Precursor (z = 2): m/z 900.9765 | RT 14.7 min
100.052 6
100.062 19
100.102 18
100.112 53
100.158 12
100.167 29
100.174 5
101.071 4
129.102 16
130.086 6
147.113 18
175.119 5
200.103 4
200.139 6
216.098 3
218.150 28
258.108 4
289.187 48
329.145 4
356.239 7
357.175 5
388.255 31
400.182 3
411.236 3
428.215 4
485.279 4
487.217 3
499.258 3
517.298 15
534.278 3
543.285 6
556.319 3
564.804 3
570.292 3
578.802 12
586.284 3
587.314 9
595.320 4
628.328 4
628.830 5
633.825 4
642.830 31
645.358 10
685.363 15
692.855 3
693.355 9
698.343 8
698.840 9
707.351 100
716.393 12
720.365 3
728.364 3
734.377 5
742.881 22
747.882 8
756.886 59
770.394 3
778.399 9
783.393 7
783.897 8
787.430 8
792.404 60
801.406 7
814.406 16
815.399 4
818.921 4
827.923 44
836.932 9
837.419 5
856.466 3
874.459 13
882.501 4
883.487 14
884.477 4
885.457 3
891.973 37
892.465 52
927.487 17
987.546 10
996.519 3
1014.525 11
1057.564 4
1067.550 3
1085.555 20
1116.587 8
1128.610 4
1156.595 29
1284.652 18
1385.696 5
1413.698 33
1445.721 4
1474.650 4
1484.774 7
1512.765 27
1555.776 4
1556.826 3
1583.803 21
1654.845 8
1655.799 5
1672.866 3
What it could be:
#1 AKREAEELSAAQEVAAK | 0.99
Modifications: none; Elemental formula: C75H129N23O28; Calculated mass: 1799.9377 Da; Precursor mass error: +0.4 ppm; Matched intensity: 76%; From protein: Large ribosomal subunit protein bL9 (rplI, B2URE5); Protein positions: 58-74; Protein's organism: Akkermansia muciniphila
Fragment ions:
b13^2: 707.351
b15^2: 792.404
b14^2: 756.886
precursor-NH3^2: 892.465
y3: 289.187
b16^2: 827.923
precursor-H2O^2: 891.973
b13: 1413.698
y4: 388.255
b12^2: 642.830
b11: 1156.595
y2: 218.150
b14: 1512.765
b15: 1583.803
b10: 1085.555
b12: 1284.652
y1: 147.113
b8: 927.487
b7: 814.406
y1-H2O: 129.102
y5: 517.298
b6: 685.363
y9: 874.459
b11^2: 578.802
y7: 716.393
b9: 1014.525
y10: 987.546
y6: 645.358
b13-NH3^2: 698.840
y11: 1116.587
b15-NH3^2: 783.897
b16: 1654.845
y8: 787.430
b14-H2O^2: 747.882
b13-H2O^2: 698.343
b15-H2O^2: 783.393
a14: 1484.774
y15^2: 801.406
b3: 356.239
y1-NH3: 130.086
b10^2: 543.285
b2: 200.139
a13: 1385.696
internal-QEV: 357.175
internal-QE: 258.108
b4: 485.279
a10: 1057.564
b12-H2O^2: 633.825
internal-AQ: 200.103
y6-NH3: 628.328
b16-H2O^2: 818.921
y14: 1445.721
internal-AQE: 329.145
internal-AQEV: 428.215
imm(Q): 101.071
b10-H2O^2: 534.278
b11-NH3^2: 570.292
b10-H2O: 1067.550
internal-AAQE: 400.182
b5: 556.319

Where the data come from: The sample comes from Akkermansia muciniphila ATCC BAA-835. Recorded for this sample: strain: MucT (ATCC BAA-835); material: cells; medium: basal medium; treatment: vehicle control; time: 21 h. Enzymatic digestion was performed using trypsin. Precursors were fragmented using HCD; instrument: Orbitrap Exploris 480.